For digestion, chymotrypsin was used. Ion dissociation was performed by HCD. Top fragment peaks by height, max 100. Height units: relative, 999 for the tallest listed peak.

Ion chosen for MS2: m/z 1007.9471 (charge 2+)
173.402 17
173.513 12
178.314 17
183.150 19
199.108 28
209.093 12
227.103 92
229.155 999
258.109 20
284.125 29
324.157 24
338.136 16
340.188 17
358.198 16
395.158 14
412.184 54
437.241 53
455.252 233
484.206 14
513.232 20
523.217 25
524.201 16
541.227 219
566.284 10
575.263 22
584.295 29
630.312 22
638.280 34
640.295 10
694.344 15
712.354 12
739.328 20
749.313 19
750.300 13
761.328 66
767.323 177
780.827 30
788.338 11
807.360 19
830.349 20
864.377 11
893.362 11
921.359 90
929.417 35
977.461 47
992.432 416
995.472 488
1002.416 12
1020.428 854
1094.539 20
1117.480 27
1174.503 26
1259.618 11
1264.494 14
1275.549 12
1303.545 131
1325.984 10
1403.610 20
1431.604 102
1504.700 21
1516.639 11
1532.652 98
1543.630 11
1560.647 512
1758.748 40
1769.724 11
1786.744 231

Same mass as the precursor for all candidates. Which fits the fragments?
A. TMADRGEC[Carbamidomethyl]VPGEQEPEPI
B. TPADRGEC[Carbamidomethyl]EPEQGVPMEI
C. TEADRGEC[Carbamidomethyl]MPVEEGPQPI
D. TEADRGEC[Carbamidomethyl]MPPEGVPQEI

Pick A, TMADRGEC[Carbamidomethyl]VPGEQEPEPI. Matched b and y ion counts: 18 for A, 1 for B, 2 for C and 0 for D.

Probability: 99%
Annotated peaks: 199.11: internal EP-CO | 209.09: internal EP-H2O | 227.10: internal EP | 229.16: y2 | 258.11: internal EQ | 284.13: internal PGE | 324.16: internal PEP | 340.19: y3-H2O | 358.20: y3 | 412.18: internal PGEQ | 437.24: y4-H2O | 455.25: y4 | 484.21: internal EQEP | 541.23: internal PGEQE | 566.28: y5-H2O | 575.26: b5 | 584.30: y5 | 638.28: internal PGEQEP | 694.34: y6-H2O | 712.35: y6 | 761.33: b7 | 780.83: b14 2+ | 893.36: a8 | 921.36: b8 | 977.46: y9-H2O | 992.43: a9 | 995.47: y9 | 1002.42: b9-H2O | 1020.43: b9 | 1094.54: y10 | 1117.48: b10 | 1174.50: b11 | 1275.55: a12 | 1303.55: b12 | 1403.61: a13 | 1431.60: b13 | 1532.65: a14 | 1543.63: b14-NH3 | 1560.65: b14 | 1758.75: a16 | 1769.72: b16-NH3 | 1786.74: b16